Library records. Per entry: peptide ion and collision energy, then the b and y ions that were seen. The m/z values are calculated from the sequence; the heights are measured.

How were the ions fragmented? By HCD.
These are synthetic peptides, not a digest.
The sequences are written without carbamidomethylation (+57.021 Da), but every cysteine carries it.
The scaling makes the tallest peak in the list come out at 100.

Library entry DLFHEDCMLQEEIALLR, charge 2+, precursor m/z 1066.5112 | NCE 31
175.119 38 y1
229.118 11 b2
288.203 16 y2
401.287 11 y3
472.324 34 y4
513.246 43 b4
585.408 28 y5
642.288 42 b5
714.451 26 y6
757.315 27 b6
843.493 37 y7
878.921 100 y14(2+)
917.346 14 b7
952.456 43 y15(2+)
971.552 53 y8
1084.636 27 y9
1161.470 14 b9
1215.677 33 y10
1375.707 42 y11
1490.734 53 y12
1619.777 47 y13
1756.836 10 y14

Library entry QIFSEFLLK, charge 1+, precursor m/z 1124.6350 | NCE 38
147.113 30 y1
242.150 100 b2
260.197 43 y2
373.281 16 y3
389.218 42 b3
476.250 11 b4
520.349 23 y4
605.293 27 b5
736.424 8 y6
752.361 16 b6

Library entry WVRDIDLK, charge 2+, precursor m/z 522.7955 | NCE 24
147.113 12 y1
260.197 87 y2
488.308 6 y4
557.283 7 b4
785.394 100 b6
898.478 14 b7

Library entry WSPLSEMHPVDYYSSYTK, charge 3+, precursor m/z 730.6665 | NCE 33
147.113 22 y1
248.160 35 y2
274.119 36 b2
411.224 13 y3
484.255 1 b4
498.256 14 y4
585.288 27 y5
611.785 25 y10(2+)
640.292 15 b11(2+)
680.314 19 y11(2+)
745.835 8 y12(2+)
748.351 15 y6
803.356 1 b13(2+)
810.356 7 y13(2+)
853.872 77 y14(2+)
910.414 39 y15(2+)
911.415 32 y7
958.940 74 y16(2+)
1002.456 15 y17(2+)
1026.442 32 y8
1125.510 11 y9
1222.563 100 y10
1359.622 14 y11
1490.662 5 y12
1706.737 2 y14

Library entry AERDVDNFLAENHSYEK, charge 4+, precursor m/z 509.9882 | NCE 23
147.113 3 y1
201.087 2 b2
236.611 1 b4(2+)
286.145 2 b5(2+)
343.659 9 b6(2+)
364.177 6 y9(3+)
389.180 4 y6(2+)
400.680 7 b7(2+)
413.200 4 y10(3+)
451.214 3 y11(3+)
453.701 8 y7(2+)
472.215 4 b4
474.215 10 b8(2+)
489.220 100 y8(2+)
526.251 2 y4
530.757 1 b9(2+)
545.762 86 y9(2+)
571.283 5 b5
612.955 3 y15(3+)
619.296 20 y10(2+)
655.969 2 y16(3+)
663.310 2 y5
676.318 10 y11(2+)
686.310 10 b6
733.831 3 y12(2+)
777.353 3 y6
800.353 22 b7
906.395 3 y7
947.422 12 b8
977.432 3 y8

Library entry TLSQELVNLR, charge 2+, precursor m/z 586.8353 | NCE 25
175.119 9 y1
215.139 100 b2
288.203 9 y2
302.171 15 b3
402.246 34 y3
430.230 5 b4
436.253 8 y7(2+)
479.769 43 y8(2+)
501.314 38 y4
536.311 6 y9(2+)
559.272 8 b5
614.398 34 y5
672.356 3 b6
743.441 42 y6
771.425 1 b7
871.500 17 y7
958.532 92 y8